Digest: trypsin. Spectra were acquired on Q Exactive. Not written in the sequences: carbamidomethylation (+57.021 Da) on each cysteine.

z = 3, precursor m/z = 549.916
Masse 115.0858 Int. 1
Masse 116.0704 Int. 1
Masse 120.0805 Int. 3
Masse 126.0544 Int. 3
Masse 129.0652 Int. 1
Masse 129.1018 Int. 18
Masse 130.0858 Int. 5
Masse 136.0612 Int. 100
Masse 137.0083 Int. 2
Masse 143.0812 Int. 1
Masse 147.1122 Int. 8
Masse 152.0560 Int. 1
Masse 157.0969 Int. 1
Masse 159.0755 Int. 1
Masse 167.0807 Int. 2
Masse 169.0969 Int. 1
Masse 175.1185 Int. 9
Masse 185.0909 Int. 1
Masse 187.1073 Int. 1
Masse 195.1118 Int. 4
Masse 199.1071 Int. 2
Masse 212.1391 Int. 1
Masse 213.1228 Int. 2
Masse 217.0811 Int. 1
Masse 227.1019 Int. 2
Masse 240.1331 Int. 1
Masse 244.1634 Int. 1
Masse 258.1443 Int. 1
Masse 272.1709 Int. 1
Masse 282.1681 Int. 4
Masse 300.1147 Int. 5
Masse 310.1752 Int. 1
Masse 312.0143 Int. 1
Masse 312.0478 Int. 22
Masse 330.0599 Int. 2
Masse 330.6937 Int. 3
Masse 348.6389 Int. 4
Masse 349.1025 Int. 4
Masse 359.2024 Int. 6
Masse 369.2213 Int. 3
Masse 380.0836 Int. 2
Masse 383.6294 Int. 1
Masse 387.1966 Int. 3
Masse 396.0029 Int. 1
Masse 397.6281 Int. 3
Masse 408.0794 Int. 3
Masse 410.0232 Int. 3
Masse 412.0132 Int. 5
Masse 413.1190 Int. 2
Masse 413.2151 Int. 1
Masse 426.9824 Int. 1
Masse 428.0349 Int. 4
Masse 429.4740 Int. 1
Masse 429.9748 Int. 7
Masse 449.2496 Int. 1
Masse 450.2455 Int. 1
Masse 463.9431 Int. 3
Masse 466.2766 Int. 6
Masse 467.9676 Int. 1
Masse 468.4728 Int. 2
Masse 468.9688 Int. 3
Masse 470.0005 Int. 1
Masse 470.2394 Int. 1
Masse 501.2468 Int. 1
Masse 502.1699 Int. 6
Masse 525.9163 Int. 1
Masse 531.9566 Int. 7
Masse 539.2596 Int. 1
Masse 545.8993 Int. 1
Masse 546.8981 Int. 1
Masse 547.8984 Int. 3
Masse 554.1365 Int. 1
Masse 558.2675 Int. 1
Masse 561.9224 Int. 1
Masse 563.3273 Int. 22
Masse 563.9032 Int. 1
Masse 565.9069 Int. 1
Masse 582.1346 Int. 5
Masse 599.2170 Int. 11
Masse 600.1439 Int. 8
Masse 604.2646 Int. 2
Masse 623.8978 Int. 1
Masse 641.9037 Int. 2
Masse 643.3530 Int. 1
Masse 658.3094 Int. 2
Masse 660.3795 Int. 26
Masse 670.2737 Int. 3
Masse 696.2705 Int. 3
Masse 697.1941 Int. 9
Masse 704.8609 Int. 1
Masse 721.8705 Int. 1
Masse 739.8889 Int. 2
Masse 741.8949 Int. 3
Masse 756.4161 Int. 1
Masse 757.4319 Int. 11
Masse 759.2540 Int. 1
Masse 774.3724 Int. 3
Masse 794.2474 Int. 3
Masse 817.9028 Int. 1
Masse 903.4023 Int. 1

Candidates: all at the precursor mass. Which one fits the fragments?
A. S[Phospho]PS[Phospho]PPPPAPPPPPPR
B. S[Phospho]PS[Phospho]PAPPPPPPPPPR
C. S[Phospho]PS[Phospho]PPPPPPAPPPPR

(B)
Matching b and y ions: 9 for A, 12 for B and 6 for C.

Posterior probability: 99%
Annotated peaks: {"175.1185": "y1+", "272.1709": "y2+", "369.2213": "y3+", "466.2766": "y4+", "563.3273": "y5+", "282.1681": "y5++", "660.3795": "y6+", "330.6937": "y6++", "757.4319": "y7+", "600.1439": "b5+", "697.1941": "b6+", "794.2474": "b7+", "449.2496": "y4-NH3+", "643.3530": "y6-NH3+", "167.0807": "b2-H3PO4+", "502.1699": "b5-H3PO4+", "582.1346": "b5-H2O+", "599.2170": "b6-H3PO4+", "696.2705": "b7-H3PO4+"}